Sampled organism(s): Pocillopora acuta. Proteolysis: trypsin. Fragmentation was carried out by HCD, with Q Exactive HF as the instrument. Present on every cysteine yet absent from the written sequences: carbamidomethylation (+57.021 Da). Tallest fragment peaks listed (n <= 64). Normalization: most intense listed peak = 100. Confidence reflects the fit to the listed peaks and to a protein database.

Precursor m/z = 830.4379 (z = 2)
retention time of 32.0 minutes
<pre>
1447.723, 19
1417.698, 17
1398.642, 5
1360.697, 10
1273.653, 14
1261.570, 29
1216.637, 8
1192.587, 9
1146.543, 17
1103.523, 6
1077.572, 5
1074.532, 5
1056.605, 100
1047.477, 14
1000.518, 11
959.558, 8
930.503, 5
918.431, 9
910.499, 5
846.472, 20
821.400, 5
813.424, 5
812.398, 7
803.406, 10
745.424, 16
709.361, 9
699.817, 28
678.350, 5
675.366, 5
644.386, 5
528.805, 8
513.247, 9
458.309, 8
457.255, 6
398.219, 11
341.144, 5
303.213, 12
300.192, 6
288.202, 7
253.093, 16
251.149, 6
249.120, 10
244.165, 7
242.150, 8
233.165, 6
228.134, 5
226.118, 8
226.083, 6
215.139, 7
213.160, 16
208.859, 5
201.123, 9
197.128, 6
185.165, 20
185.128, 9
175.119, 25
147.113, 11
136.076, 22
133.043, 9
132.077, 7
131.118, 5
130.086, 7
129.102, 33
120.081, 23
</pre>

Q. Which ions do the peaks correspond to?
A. {"175.119": "y1", "458.309": "y4", "745.424": "y7", "846.472": "y8", "959.558": "y9", "1056.605": "y10", "528.805": "y10^2+", "1216.637": "y11", "1273.653": "y12", "1360.697": "y13", "1447.723": "y14", "213.160": "b2", "300.192": "b3", "185.165": "a2", "133.043": "imm. C(cam)"}

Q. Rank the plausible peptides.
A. VISSGCPLTTADIVAR
Chance of being right: 0.99
Likely interfering peptide: FLHDVEDEEAWIR (2+), giving y2 288.202, b3 398.219, b4 513.247, y6 803.406, y7 918.431, y8 1047.477, y9 1146.543, y10 1261.570